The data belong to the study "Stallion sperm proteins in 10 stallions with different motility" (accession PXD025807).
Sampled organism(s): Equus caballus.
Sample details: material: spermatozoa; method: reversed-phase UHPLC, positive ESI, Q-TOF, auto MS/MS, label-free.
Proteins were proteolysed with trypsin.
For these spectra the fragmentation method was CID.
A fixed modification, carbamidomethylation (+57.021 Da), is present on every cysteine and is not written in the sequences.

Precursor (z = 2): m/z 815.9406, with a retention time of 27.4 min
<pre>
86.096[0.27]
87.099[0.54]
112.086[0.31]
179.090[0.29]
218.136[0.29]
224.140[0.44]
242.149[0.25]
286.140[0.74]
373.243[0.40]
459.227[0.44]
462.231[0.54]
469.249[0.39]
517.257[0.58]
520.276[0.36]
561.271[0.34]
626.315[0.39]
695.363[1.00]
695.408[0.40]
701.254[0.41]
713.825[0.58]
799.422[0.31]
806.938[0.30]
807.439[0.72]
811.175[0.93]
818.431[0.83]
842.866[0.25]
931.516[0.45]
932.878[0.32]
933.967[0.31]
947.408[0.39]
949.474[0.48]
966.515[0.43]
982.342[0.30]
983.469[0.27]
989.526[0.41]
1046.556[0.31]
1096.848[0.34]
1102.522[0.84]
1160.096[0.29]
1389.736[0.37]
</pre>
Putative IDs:
1) QLPFVDISVAVATDR 90%
Mods: none | Molecular formula: C73H119N19O23 | Theoretical neutral mass: 1629.8726 Da | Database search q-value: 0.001 | Measured neutral mass: 1629.867 Da | Order not fixed by the main ion series: Q1-L2, P3-V5, S8-V11, A12-R15
Fragment ions:
m/z 695.363: y13^2+
m/z 818.431: y8
m/z 807.439: parent-NH3^2+
m/z 462.231: y4
m/z 931.516: y9
m/z 224.140: b2-H2O
m/z 469.249: b4-NH3
m/z 1389.736: y13
m/z 1046.556: y10
m/z 112.086: imm R-NH3
m/z 806.938: parent-H2O^2+
m/z 86.096: imm L/I
m/z 242.149: b2